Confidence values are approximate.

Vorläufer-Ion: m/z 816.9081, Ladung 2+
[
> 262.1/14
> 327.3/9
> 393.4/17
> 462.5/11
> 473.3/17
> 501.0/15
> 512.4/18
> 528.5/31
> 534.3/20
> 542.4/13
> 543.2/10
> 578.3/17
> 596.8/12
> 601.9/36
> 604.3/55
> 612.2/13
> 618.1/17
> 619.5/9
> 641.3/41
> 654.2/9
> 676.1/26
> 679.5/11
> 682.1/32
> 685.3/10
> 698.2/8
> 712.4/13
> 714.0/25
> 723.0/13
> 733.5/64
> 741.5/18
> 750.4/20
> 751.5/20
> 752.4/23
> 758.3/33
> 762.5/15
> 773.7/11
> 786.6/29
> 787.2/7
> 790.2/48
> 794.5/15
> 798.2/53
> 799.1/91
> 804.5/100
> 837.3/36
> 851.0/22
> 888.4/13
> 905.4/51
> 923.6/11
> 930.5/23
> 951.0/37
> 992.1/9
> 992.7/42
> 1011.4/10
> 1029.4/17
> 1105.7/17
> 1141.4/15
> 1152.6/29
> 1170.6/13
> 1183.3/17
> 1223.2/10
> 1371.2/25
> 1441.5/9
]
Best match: LVEDALSTAEDNISR (confident, 99%)
Mods: none | Chemical formula: C67H113N19O28 | Monoisotopic mass: 1631.8002 Da | Bonds covered: 7 of 14
Fragment matches: {"804.5": "y7", "733.5": "y6", "604.3": "y5", "905.4": "y8", "992.7": "y9", "641.3": "b6", "528.5": "b5", "1029.4": "b10", "1105.7": "y10", "262.1": "y2", "888.4": "y8-NH3", "1011.4": "b10-H2O", "787.2": "y7-NH3"}

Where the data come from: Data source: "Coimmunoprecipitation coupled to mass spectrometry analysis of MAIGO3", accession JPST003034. The sample was sourced from Arabidopsis thaliana. Proteolysis was carried out with trypsin. For these measurements the instrument was LTQ Orbitrap. MS2 resolution: low (0.5 m/z tolerance).